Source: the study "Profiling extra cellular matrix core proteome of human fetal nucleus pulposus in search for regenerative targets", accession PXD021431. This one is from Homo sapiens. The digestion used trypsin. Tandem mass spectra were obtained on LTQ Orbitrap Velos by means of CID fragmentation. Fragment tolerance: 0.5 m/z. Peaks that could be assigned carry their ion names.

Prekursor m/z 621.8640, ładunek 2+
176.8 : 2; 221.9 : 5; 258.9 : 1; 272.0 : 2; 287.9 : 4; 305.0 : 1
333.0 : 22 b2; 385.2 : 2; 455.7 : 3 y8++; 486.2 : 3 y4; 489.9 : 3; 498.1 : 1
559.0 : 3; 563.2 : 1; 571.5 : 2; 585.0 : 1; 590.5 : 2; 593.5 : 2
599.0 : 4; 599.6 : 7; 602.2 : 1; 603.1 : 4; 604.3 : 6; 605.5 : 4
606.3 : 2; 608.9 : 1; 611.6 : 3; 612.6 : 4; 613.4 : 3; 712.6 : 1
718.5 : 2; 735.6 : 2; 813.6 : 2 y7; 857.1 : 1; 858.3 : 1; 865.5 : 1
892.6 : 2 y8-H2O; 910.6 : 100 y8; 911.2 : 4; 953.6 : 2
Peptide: (+57.02)-FQPTLLTLPR
Certainty: medium
Neutral mass: 1241.713 Da